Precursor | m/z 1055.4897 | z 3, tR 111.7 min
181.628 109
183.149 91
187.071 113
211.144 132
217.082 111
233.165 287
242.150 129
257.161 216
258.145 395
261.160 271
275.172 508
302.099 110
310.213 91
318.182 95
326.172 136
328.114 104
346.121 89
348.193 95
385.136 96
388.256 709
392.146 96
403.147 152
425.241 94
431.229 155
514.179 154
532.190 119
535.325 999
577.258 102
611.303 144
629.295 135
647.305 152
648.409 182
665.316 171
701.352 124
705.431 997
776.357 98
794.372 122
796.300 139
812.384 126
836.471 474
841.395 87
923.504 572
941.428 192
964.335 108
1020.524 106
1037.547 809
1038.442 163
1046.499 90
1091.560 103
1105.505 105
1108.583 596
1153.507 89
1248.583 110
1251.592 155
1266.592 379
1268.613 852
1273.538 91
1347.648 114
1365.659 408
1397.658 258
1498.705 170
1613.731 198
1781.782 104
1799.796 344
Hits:
- LFSTSEFEDPLVGEDTEC[Carbamidomethyl]ANSMGLFLQK, 0.99
Mods: carbamidomethylation on C18; Chemical formula: C138H210N32O49S2; Calculated monoisotopic mass: 3163.4366 Da; Mass error: +3.4 ppm; Share of listed intensity explained: 89%; Protein: Squalene synthase (Fdft1, G3H0L7); Residues: 186-213; Protein's organism: Cricetulus griseus; Measured neutral mass: 3163.447 Da; Order not fixed by the main ion series: L1-F2, T4-E6, D9-P10, G13-E14, Q27-K28
Assignments: y(4) (535.325), y(6) (705.431), y(11) (1268.613), y(9) (1037.547), y(3) (388.256), y(10) (1108.583), y(8) (923.504), y(2) (275.172), y(7) (836.471), b(12) (1365.659), y(2)-NH3 (258.145), b(11) (1266.592), y(16) (1799.796), a(2) (233.165), b(2) (261.160), y(12) (1397.658), y(2)-H2O (257.161), y(14) (1613.731), b(8) (941.428), y(5) (648.409), b(6) (665.316), y(13) (1498.705), b(9)-H2O (1038.442), y(11)-NH3 (1251.592), b(4)-H2O (431.229), b(6)-H2O (647.305), internal GEDT (403.147), internal PLVGED (611.303), internal DPL (326.172), internal PL (211.144), internal LQ (242.150), b(7) (812.384), b(7)-H2O (794.372), b(12)-H2O (1347.648), internal GE (187.071), internal SE (217.082), b(11)-H2O (1248.583), internal GED (302.099), y(9)-NH3 (1020.524), y(16)-H2O (1781.782), y(10)-NH3 (1091.560), internal FED (392.146), internal GLF (318.182), b(3) (348.193), internal DPLV (425.241), internal PLV (310.213), internal PL-CO (183.149), y(19)-NH3^2 (1046.499), b(10) (1153.507), internal C[Carbamidomethyl]AN (346.121)

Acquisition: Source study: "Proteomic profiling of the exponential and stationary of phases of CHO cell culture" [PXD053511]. Species sampled: Cricetulus griseus. Experimental condition: strain: CHO-K1GS (non-antibody producing); material: cell pellet; medium: CD FortiCHO with 4 mM L-glutamine; treatment: cycloheximide before harvest; dose: 100 µg/ml for 5 min; time: 96 h (exponential phase). Proteolysis was carried out with trypsin. Acquired on Orbitrap Eclipse with HCD.